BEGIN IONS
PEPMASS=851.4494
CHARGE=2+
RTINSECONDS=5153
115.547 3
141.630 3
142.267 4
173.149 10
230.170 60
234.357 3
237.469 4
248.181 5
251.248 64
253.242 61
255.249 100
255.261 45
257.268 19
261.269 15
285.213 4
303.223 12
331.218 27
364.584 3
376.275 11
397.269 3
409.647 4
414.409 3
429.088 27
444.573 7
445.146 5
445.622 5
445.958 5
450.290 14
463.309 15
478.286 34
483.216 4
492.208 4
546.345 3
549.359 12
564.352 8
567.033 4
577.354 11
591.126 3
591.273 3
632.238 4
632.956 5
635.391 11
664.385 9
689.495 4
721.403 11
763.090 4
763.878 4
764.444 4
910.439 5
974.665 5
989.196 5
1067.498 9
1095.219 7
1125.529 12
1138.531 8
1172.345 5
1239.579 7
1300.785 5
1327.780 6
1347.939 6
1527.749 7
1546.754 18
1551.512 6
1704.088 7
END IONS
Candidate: (tmt)-TFVSGAC(cam)DATSK(tmt)
Estimated probability: 99%
Next best: -
PTMs: a TMT 6/10/11-plex tag on the N-terminus, carbamidomethylation on C7 and a TMT 6/10/11-plex tag on K12
Chemical formula: C67[13C]8H122N16[15N]2O24S
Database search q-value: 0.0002
Protein: Guanine nucleotide binding protein (G protein), beta polypeptide 4b (A0A3Q2DW21)
Taxon: Cyprinodon variegatus
Measured neutral mass: 1700.884 Da
Identified fragments: 376.275 (y1), 463.309 (y2), 564.352 (y3), 635.391 (y4), 910.439 (y6), 1125.529 (y9), 331.218 (b1), 478.286 (b2), 577.354 (b3), 664.385 (b4), 721.403 (b5), 1067.498 (b8), 1138.531 (b9), 1239.579 (b10), 546.345 (y3-H2O), 303.223 (a1), 450.290 (a2), 549.359 (a3), 230.170 (tag ion)

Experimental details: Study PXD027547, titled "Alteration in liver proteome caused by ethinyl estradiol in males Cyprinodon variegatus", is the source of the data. Sample organism: Cyprinodon variegatus. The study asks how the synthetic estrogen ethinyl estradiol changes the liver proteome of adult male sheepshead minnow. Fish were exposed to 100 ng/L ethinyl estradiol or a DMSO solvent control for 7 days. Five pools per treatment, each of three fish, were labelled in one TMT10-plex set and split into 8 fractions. Sample details: run type: fraction series; material: liver; sex: male; TMT mix: 5 ethinyl estradiol 100 ng/L pools and 5 solvent control (DMSO) pools; time: 7 days exposure. Digestion protease: trypsin. For these measurements the instrument was LTQ Orbitrap Elite.